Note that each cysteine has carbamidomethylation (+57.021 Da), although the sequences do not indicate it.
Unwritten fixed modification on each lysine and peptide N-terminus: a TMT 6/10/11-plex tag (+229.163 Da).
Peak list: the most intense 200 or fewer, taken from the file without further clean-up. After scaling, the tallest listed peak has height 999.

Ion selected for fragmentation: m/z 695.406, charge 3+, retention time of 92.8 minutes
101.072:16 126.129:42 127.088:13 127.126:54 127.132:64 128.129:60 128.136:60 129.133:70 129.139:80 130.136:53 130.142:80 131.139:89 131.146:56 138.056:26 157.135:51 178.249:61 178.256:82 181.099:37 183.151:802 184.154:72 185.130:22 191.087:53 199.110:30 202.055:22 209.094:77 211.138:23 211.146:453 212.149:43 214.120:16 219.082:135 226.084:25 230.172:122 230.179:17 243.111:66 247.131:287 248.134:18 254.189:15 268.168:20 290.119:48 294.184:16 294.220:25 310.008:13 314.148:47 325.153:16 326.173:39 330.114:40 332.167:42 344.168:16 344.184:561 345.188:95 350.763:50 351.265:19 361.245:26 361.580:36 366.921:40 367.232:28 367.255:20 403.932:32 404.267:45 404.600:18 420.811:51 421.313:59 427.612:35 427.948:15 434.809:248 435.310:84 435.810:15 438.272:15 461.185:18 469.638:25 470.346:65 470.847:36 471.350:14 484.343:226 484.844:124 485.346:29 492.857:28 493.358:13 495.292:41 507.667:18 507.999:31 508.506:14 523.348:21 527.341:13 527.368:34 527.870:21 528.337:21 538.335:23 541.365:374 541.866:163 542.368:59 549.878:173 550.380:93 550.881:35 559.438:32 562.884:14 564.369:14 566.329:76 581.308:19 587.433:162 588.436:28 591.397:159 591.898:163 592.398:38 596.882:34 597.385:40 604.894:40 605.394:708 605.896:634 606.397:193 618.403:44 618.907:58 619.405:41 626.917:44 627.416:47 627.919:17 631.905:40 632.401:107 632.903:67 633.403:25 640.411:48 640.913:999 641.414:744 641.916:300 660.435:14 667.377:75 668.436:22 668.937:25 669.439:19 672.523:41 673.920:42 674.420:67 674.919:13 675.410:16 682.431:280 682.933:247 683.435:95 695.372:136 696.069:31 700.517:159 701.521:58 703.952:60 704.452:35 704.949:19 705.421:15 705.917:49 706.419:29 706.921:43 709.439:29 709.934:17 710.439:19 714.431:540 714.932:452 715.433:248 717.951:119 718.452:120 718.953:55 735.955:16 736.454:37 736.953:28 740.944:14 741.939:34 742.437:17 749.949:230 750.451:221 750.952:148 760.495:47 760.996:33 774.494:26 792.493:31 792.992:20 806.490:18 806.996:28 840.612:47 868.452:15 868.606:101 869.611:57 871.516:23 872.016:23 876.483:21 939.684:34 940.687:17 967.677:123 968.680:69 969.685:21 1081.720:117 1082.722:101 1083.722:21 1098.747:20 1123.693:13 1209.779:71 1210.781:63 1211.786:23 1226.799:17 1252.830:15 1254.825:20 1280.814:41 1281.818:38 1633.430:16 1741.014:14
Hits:
* KLPAVNQAM[+15.9949]AIEPLD - firm, 99%
Theoretical neutral mass: 2083.1753 Da; Explained intensity: 74%; Backbone bonds with an ion: 12 of 14; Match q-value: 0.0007; From protein: L-serine deaminase (Dhaf_3836, B8FS64); Measured neutral mass: 2083.196 Da; Residues whose order the peaks leave open: P3-A4, L14-D15
Peak identities: 640.913 is b8^2+ | 183.151 is internal LP-28 | 641.414 is b8^2+ isotope | 605.394 is b7^2+ | 605.896 is b7^2+ isotope | 344.184 is y3 | 714.431 is b9^2+ | 211.146 is internal LP | 714.932 is b9^2+ isotope | 541.365 is b6^2+ | 641.916 is b8^2+ 2nd isotope | 247.131 is y2 | 434.809 is b4^2+ | 715.433 is b9^2+ 2nd isotope | 749.949 is b10^2+ | 484.343 is b5^2+ | 750.451 is b10^2+ isotope | 606.397 is b7^2+ 2nd isotope | 541.866 is b6^2+ isotope | 587.433 is b1 | 700.517 is b2 | 750.952 is b10^2+ 2nd isotope | 219.082 is internal AM[+15.9949] | 484.844 is b5^2+ isotope | 967.677 is b5 | 230.172 is whole tag | 1081.720 is b6 | 632.401 is b8-17^2+ | 1082.722 is b6 isotope | 868.606 is b4 | 345.188 is y3 isotope | 131.139 is reporter | 435.310 is b4^2+ isotope | 130.142 is reporter | 129.139 is reporter | 184.154 is internal LP-28 isotope | 1209.779 is b7 | 129.133 is reporter | 968.680 is b5 isotope | 632.903 is b8-17^2+ isotope | 243.111 is internal NQ | 127.132 is reporter | 1210.781 is b7 isotope | 128.136 is reporter | 128.129 is reporter | 542.368 is b6^2+ 2nd isotope | 701.521 is b2 isotope | 869.611 is b4 isotope | 131.146 is reporter | 127.126 is reporter | 130.136 is reporter | 191.087 is internal AM[+15.9949]-28 | 157.135 is internal AI-28 | 350.763 is b2^2+ | 705.917 is b9-17^2+ | 290.119 is internal AM[+15.9949]A | 314.148 is internal NQA | 840.612 is a4 | 706.921 is b9-17^2+ 2nd isotope | 212.149 is internal LP isotope | 126.129 is reporter | 332.167 is internal M[+15.9949]AI | 1280.814 is b8 | 672.523 is a2 | 597.385 is b7-17^2+ isotope | 631.905 is b8-18^2+ | 326.173 is y3-18 | 1281.818 is b8 isotope | 939.684 is a5 | 596.882 is b7-17^2+ | 559.438 is a1 | 706.419 is b9-17^2+ isotope | 485.346 is b5^2+ 2nd isotope | 588.436 is b1 isotope | 806.996 is b11^2+ isotope | 294.220 is b1^2+ | 633.403 is b8-17^2+ 2nd isotope | 1211.786 is b7 2nd isotope | 185.130 is internal AI | 969.685 is b5 2nd isotope | 1083.722 is b6 2nd isotope | 268.168 is internal PAV | 351.265 is b2^2+ isotope | 581.308 is internal PAVNQA | 806.490 is b11^2+ | 461.185 is internal NQAM[+15.9949] | 248.134 is y2 isotope | 940.687 is a5 isotope | 214.120 is internal VN | 101.072 is imm(Q) | 1252.830 is a8 | 705.421 is b9-18^2+ | 435.810 is b4^2+ 2nd isotope | 740.944 is b10-18^2+ | 1741.014 is b12

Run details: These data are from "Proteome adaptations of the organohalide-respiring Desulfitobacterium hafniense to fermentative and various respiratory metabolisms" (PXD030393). Biological source: Desulfitobacterium hafniense DCB-2. Conditions of this sample: strain: DCB-2; material: cells; extract: OFF-Gel peptide fraction; fraction: 03. Protease for the digest: trypsin. Peptides were fragmented with HCD and the spectra were recorded on Orbitrap Fusion Lumos.